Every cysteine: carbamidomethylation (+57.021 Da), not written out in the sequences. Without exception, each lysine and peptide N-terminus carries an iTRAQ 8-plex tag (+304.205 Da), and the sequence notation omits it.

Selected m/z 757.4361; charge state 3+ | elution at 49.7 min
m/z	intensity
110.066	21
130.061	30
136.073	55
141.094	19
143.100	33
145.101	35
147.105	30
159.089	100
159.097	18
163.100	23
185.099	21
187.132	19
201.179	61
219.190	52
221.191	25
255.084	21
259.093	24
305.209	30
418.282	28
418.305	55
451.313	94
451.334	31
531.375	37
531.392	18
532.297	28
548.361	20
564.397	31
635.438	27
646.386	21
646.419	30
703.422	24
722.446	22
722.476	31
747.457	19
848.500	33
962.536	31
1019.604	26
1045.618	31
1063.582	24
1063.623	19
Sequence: LIDTTNTWVSLSAIK
Certainty: 99%
Theoretical neutral mass: 2269.3143 Da | Error: -12.3 ppm | Share of listed intensity explained: 34% | Residues the ladder does not order: L1-I2, W8-S10
Fragment ions: {"451.313": "y1", "564.397": "y2", "635.438": "y3", "722.476": "y4", "418.282": "y5(2+)", "531.375": "b2", "646.419": "b3", "747.457": "b4", "848.500": "b5", "962.536": "b6", "1063.582": "b7", "646.386": "y9-17(2+)", "305.209": "whole tag"}

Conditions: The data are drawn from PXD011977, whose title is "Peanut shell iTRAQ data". The sample derives from Arachis hypogaea. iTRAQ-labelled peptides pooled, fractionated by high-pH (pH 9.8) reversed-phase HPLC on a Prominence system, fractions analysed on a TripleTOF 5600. Sample conditions: run type: fraction series; material: shell; extract: high-pH reversed-phase peptide fraction; itraq channels: mixed treatment conditions. Digestion was done with trypsin. The instrument used was TripleTOF 5600.